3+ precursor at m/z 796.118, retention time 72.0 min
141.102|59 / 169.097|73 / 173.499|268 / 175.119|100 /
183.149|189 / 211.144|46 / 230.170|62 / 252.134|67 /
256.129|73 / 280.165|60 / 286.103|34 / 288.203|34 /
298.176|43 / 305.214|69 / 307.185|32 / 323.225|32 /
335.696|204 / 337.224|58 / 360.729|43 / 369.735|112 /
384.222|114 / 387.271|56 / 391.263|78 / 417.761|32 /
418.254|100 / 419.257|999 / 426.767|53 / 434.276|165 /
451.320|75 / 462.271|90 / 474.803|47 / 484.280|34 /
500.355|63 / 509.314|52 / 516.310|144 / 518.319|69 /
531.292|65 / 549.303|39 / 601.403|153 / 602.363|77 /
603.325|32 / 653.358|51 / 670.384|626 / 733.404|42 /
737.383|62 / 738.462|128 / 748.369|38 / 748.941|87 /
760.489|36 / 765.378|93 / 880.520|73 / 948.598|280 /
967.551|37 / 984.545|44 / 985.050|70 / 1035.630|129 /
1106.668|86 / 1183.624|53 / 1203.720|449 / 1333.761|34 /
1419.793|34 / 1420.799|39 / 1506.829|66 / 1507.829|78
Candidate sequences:
#1 (tmtpro)-NPPGPISSEPASPLHTIVIR (very high, 99%)
Modified residues: a TMTpro tag on the N-terminus
Molecular formula: C101[13C]7H177N27[15N]2O31
Matched intensity: 75%
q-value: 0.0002
Species: Rattus norvegicus
Precursor neutral mass: 2385.332 Da
Stretches of unproven order: P3-G4, P5-I6, S8-E9, P13-L14
Fragment annotation: 141.102 = internal PA-CO | 169.097 = internal PA | 175.119 = y1 | 183.149 = internal PI-CO | 211.144 = internal PI | 252.134 = internal PPG | 256.129 = internal PAS | 280.165 = internal PIS-H2O | 288.203 = y2 | 298.176 = internal PIS | 305.214 = whole tag | 360.729 = y6-H2O++ | 369.735 = y6++ | 387.271 = y3 | 391.263 = a1 | 417.761 = y7-NH3++ | 419.257 = b1 | 462.271 = internal PPGPI | 474.803 = y8++ | 500.355 = y4 | 509.314 = y9-H2O++ | 516.310 = b2 | 518.319 = y9++ | 549.303 = internal PPGPIS | 601.403 = y5 | 602.363 = y11++ | 603.325 = internal PASPLH | 653.358 = b4-NH3 | 670.384 = b4 | 738.462 = y6 | 880.520 = b6 | 948.598 = y8 | 967.551 = b7 | 984.545 = y19++ | 985.050 = y19++ 13C | 1035.630 = y9 | 1106.668 = y10 | 1183.624 = b9 | 1203.720 = y11 | 1419.793 = y13 | 1420.799 = y13 13C | 1506.829 = y14 | 1507.829 = y14 13C

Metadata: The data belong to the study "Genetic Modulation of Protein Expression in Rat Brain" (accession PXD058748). Species: Rattus norvegicus. Sample details: material: whole brain. Digestion: trypsin. MS/MS on Orbitrap Fusion, fragmentation by HCD.